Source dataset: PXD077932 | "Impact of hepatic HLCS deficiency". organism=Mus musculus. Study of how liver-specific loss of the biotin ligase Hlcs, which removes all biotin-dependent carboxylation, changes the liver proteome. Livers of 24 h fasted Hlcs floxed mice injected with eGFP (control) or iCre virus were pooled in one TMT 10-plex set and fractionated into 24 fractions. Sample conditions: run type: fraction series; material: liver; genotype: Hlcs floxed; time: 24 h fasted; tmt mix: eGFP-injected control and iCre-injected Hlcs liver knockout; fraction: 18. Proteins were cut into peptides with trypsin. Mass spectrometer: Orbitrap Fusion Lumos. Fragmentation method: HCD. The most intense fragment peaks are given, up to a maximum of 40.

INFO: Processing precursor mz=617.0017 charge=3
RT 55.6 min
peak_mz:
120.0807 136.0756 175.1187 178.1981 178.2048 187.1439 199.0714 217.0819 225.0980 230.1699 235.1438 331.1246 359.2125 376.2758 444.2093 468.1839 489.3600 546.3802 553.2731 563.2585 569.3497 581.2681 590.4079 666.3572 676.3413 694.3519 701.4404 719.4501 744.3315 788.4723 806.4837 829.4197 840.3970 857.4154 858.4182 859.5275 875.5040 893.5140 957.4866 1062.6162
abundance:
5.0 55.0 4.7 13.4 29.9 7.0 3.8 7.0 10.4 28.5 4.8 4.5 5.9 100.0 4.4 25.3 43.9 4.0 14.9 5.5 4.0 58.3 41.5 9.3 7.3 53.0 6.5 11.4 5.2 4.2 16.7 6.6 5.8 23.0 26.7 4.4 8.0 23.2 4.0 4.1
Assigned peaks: 376.2758 is y1 +K[TMT6plex]; 489.3600 is y2 +I; 590.4079 is y3 +T; 719.4501 is y4 +E; 806.4837 is y5 +S; 893.5140 is y6 +S; 225.0980 is b2 +HS; 468.1839 is b4 +EN; 581.2681 is b5 +I; 694.3519 is b6 +L; 857.4154 is b7 +Y; 701.4404 is y4-H2O; 788.4723 is y5-H2O; 875.5040 is y6-H2O; 563.2585 is b5-H2O; 676.3413 is b6-H2O; 840.3970 is b7-NH3; 553.2731 is a5; 666.3572 is a6; 829.4197 is a7; 199.0714 is internal SE-H2O; 217.0819 is internal SE; 331.1246 is internal SEN; 444.2093 is internal SENI; 136.0756 is imm. Y; 230.1699 is whole tag
Best hit: HSENILYVSSETIK[TMT6plex], 99%
Elemental formula: C79[13C]4H134N19[15N]O27 | Calculated monoisotopic mass: 1847.9832 Da | Bond coverage: 11 of 13 | Protein: Glycine N-acyltransferase (Glyat, Q91XE0) | Taxon: Mus musculus | Measured neutral mass: 1847.983 Da